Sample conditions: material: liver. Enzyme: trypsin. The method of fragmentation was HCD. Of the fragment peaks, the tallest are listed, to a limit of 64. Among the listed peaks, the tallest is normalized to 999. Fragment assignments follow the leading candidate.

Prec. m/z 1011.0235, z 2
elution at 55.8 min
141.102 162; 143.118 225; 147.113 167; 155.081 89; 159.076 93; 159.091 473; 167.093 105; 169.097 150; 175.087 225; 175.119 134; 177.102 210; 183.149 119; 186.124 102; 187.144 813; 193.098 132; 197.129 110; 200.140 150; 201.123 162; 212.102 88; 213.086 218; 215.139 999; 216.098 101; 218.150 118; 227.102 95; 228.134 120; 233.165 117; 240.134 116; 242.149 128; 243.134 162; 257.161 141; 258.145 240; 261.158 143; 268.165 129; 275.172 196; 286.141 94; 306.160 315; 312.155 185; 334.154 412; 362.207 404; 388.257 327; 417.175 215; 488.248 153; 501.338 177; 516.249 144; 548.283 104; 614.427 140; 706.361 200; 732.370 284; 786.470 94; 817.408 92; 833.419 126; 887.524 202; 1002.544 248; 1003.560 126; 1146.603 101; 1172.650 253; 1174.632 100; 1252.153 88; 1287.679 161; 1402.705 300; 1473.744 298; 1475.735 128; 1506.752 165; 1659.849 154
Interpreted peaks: y1 (147.113); y2 (275.172); y3 (388.257); y4 (501.338); y5 (614.427); y7 (786.470); y8 (887.524); y9 (1002.544); y11 (1172.650); y12 (1287.679); y13 (1402.705); y14 (1473.744); b2 (215.139); b3 (362.207); b4 (548.283); y2-H2O (257.161); y2-NH3 (258.145); b2-H2O (197.129); a2 (187.144); int(TG) (159.076); int(IF-CO) (233.165); int(LQ) (242.149); int(IF) (261.158); int(DGL) (286.141); int(FW-CO) (306.160); int(FW) (334.154); Imm-W (159.091)
Peptide: TIFWADDGLDTGDLLLQK
P(correct): 90%
Competing matches: none
Calculated monoisotopic mass: 2020.0153 Da
Precursor mass error: +8.5 ppm
Cleavages seen: 14 of 17
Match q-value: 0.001
Order not shown by the fragments: T1-I2, G8-L9, G12-D13